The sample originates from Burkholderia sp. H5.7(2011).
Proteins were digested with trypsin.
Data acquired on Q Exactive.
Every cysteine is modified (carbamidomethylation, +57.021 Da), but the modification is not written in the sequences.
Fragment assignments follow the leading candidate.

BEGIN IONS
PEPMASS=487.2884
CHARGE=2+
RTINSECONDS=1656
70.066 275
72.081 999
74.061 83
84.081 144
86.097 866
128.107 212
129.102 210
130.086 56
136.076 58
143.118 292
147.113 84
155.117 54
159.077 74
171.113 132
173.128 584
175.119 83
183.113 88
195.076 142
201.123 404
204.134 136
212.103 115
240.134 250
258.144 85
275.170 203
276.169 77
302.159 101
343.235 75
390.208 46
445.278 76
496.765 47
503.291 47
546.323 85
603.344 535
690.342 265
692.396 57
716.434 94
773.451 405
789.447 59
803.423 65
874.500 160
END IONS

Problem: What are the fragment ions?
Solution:
72.081  Imm-V
74.061  Imm-T
84.081  Imm-K-NH3
86.097  Imm-L/I
129.102  y1-H2O
130.086  y1-NH3
143.118  internal GI-CO
147.113  y1
159.077  internal TG
171.113  internal GI
173.128  a2
183.113  b2-H2O
201.123  b2
204.134  y2
240.134  b3-H2O
258.144  b3
275.170  y3
445.278  y5
546.323  y6
603.344  y7
716.434  y8
773.451  y9
874.500  y10

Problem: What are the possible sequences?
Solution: VTGIGTGIAGK, probability 99%

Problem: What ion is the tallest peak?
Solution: The signal at m/z 72.081 corresponds to Imm-V, namely the immonium ion of valine.